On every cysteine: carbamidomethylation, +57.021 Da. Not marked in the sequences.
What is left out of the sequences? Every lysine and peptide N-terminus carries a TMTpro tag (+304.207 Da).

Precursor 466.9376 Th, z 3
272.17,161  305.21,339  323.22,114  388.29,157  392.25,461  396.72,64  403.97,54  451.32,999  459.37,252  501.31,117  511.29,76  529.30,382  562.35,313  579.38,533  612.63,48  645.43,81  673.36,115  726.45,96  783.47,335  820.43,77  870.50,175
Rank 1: SHSGFQK
Conf.: 99%
Chemical formula: C50[13C]14H101N13[15N]4O17 | Calculated monoisotopic mass: 1397.7912 Da | Error: -0.2 ppm | Intensity explained: 81% | Bonds covered: 6 of 6 | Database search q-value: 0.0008 | Measured neutral mass: 1397.791 Da | Residues the ladder does not order: none
Assignments:
272.17,161(?)  305.21,339(intact tag)  323.22,114(?)  388.29,157(?)  392.25,461(b1)  396.72,64(?)  403.97,54(?)  451.32,999(y1)  459.37,252(?)  501.31,117(a2)  511.29,76(b2-H2O)  529.30,382(b2)  562.35,313(y2-NH3)  579.38,533(y2)  612.63,48(?)  645.43,81(?)  673.36,115(b4)  726.45,96(y3)  783.47,335(y4)  820.43,77(b5)  870.50,175(y5)

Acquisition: The sample was taken from Homo sapiens. Experimental condition: run type: fraction series; extract: whole proteome (no phospho-enrichment); tmt channels: vehicle (DMSO) or ALK inhibitor (AL1), monoculture or coculture with fibroblasts, 4 replicates each; fraction: 18. The digest was prepared with trypsin. Acquired on Q Exactive.